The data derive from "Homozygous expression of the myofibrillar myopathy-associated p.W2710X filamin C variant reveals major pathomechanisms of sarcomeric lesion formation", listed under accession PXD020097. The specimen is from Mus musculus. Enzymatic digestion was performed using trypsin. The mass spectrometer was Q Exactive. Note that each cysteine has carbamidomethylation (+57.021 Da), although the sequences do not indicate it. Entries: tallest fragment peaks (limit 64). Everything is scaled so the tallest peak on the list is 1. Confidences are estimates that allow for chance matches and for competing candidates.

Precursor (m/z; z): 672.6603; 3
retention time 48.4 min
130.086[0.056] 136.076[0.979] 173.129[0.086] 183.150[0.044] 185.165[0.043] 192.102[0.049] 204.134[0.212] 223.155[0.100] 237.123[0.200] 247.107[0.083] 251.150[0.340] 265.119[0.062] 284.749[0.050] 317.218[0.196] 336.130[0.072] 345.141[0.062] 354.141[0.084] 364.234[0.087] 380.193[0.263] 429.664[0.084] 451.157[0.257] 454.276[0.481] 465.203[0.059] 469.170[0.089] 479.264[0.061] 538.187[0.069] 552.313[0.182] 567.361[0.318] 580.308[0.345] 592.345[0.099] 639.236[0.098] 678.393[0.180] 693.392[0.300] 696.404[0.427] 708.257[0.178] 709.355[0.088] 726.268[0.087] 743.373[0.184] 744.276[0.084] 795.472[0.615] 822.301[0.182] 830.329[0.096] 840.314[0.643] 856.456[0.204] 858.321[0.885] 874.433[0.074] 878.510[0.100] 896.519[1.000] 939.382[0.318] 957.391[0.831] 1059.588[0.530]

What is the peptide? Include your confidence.
#1 ESHDSTSNVYTVELHIGK (prob. 0.99)

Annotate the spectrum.
mz,ion
130.086,y1-NH3+
136.076,immonium Y
204.134,y2+
223.155,int LH-CO
237.123,int YT-CO
247.107,int YT-H2O
251.150,int LH
265.119,int YT
317.218,y3+
336.130,b3-H2O+
354.141,b3+
364.234,int LHI
380.193,int ELH
429.664,b8++
451.157,b4-H2O+
454.276,y4+
469.170,b4+
479.264,int VELH
538.187,b5-H2O+
567.361,y5+
639.236,b6-H2O+
678.393,y6-H2O+
696.404,y6+
726.268,b7-H2O+
744.276,b7+
795.472,y7+
830.329,a8+
840.314,b8-H2O+
858.321,b8+
878.510,y8-H2O+
896.519,y8+
939.382,b9-H2O+
957.391,b9+
1059.588,y9+

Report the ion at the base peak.
The signal at m/z 896.519 corresponds to y8+, namely the last 8 residues (TVELHIGK), charge 1+.

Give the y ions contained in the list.
y2, y3, y4, y5, y6, y7, y8 and y9.

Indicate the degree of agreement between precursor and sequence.
The theoretical m/z is 672.6605, which gives an error of -0.3 ppm.